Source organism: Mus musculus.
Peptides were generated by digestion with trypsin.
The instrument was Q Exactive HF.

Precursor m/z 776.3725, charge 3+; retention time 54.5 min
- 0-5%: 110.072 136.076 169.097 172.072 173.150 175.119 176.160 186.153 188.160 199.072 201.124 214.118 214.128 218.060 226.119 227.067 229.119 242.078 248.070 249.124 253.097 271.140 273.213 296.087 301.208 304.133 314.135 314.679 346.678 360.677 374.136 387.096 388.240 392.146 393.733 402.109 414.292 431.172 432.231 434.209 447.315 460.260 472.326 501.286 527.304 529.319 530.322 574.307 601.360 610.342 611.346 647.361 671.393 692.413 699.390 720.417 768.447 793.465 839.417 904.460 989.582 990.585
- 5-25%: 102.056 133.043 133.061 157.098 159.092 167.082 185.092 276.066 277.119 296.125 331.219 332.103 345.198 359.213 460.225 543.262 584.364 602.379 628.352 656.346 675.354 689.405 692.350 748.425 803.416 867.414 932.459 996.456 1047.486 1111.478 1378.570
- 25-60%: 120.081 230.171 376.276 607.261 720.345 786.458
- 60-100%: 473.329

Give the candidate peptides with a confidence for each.
[+229.1629]-DDM[+15.9949]IFEDC[+57.0215]GNVPSEPK[+229.1629] - firm

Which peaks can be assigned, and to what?
102.056 imm. E | 120.081 imm. F | 133.043 imm. C(cam) | 157.098 internal PS-CO | 167.082 internal PS-H2O | 172.072 internal GN | 185.092 internal PS | 214.118 internal NV | 218.060 internal C[+57.0215]G | 230.171 cleaved tag | 248.070 internal DC[+57.0215]-CO | 249.124 internal FE-CO | 271.140 internal GNV | 276.066 internal DC[+57.0215] | 277.119 internal FE | 296.125 internal PSE-H2O | 314.135 internal PSE | 332.103 internal C[+57.0215]GN | 345.198 b1 | 374.136 internal FED-H2O | 376.276 y1 | 392.146 internal FED | 393.733 y5 2+ | 431.172 internal C[+57.0215]GNV | 432.231 a2 | 460.225 b2 | 473.329 y2 | 543.262 b3-CH4SO | 584.364 y3-H2O | 602.379 y3 | 607.261 b3 | 656.346 b4-CH4SO | 671.393 y4-H2O | 689.405 y4 | 692.350 a4 | 720.345 b4 | 768.447 y5-H2O | 786.458 y5 | 803.416 b5-CH4SO | 839.417 a5 | 867.414 b5 | 932.459 b6-CH4SO | 996.456 b6 | 1047.486 b7-CH4SO | 1111.478 b7